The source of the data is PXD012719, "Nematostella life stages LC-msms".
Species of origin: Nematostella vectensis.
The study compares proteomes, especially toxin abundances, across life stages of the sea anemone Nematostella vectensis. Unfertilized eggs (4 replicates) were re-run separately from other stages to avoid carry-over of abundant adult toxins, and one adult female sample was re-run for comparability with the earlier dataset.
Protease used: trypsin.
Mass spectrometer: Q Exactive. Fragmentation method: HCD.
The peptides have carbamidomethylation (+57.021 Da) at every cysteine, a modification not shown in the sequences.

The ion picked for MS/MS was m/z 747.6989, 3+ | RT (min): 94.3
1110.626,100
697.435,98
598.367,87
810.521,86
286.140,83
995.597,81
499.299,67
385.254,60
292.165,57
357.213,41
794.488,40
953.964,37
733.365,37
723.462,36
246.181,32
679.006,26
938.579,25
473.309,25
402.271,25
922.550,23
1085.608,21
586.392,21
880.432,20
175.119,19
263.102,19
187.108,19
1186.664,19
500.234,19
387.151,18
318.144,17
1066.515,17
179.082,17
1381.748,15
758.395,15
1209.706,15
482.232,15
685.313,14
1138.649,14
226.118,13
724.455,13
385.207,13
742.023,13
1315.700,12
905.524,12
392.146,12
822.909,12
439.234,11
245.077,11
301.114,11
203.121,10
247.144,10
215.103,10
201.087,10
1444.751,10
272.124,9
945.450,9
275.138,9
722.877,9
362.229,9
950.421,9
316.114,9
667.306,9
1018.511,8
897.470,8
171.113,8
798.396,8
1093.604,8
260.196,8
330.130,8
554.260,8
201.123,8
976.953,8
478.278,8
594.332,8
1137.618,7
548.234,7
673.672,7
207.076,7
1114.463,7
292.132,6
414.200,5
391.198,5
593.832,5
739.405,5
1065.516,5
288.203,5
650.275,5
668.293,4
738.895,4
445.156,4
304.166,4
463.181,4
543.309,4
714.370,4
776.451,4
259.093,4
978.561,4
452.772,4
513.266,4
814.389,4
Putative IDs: {"YK(+43.01)FDEAEETYQAHLAGVVK": "55%", "(+43.01)-YKFDEAEETYQAHLAGVVK": "35%"}
Source protein: Elongation factor 1-delta (NEMVEDRAFT_v1g219557, A7SYL3)
Residues: 10-28
Organism: Nematostella vectensis
Marked peaks under the best match:
* 794.488 = y8
* 953.964 = y17++
* 246.181 = y2
* 473.309 = y5
* 402.271 = y4
* 922.550 = y9
* 1085.608 = y10
* 586.392 = y6
* 880.432 = y16++
* 1186.664 = y11
* 318.144 = b2-NH3
* 758.395 = y14++
* 742.023 = p-NH3+++
* 1315.700 = y12
* 905.524 = y9-NH3
* 392.146 = int. FDE
* 822.909 = y15++
* 1444.751 = y13
* 945.450 = y17-NH3++
* 722.877 = y13++
* 362.229 = y7++
* 316.114 = int. DEA
* 330.130 = int. EAE
* 593.832 = y11++
* 445.156 = int. DEAE
* 463.181 = int. FDEA
* 543.309 = y10++
* 714.370 = y13-NH3++